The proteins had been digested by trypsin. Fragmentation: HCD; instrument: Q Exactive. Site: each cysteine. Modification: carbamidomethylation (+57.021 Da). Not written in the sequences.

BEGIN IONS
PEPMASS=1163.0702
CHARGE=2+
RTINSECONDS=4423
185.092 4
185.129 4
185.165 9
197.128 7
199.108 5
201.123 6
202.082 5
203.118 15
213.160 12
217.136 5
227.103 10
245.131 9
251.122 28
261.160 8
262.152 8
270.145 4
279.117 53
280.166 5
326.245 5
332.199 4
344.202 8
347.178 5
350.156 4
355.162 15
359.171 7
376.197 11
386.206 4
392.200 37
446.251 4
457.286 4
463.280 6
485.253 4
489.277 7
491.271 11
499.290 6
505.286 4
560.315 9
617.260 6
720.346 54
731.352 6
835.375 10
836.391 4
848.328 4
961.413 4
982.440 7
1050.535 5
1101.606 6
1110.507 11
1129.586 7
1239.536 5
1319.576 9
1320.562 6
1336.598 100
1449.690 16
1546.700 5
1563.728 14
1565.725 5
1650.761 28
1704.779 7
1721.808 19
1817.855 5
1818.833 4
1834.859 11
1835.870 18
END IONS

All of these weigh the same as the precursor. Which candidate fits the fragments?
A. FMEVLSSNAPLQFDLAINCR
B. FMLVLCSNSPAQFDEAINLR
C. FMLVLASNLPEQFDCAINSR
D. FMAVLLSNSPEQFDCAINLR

C: FMLVLASNLPEQFDCAINSR.

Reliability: 99%
Peaks accounted for: 262.152 [y2], 376.197 [y3], 489.277 [y4], 560.315 [y5], 720.346 [y6], 835.375 [y7], 982.440 [y8], 1110.507 [y9], 1239.536 [y10], 1336.598 [y11], 1449.690 [y12], 1563.728 [y13], 1650.761 [y14], 1721.808 [y15], 1834.859 [y16], 279.117 [b2], 392.200 [b3], 491.271 [b4], 359.171 [y3-NH3], 1319.576 [y11-NH3], 1546.700 [y13-NH3], 1704.779 [y15-NH3], 1817.855 [y16-NH3], 1818.833 [b16-H2O], 251.122 [a2], 185.129 [internal-LA], 185.165 [internal-LV-CO], 199.108 [internal-PE-CO], 202.082 [internal-SN], 213.160 [internal-LV], 217.136 [internal-ML-CO], 227.103 [internal-PE], 245.131 [internal-ML], 326.245 [internal-LVL], 344.202 [internal-MLV], 355.162 [internal-PEQ], 386.206 [internal-LASN], 457.286 [internal-MLVL], 617.260 [internal-PEQFD], 1835.870 [y16 iso1]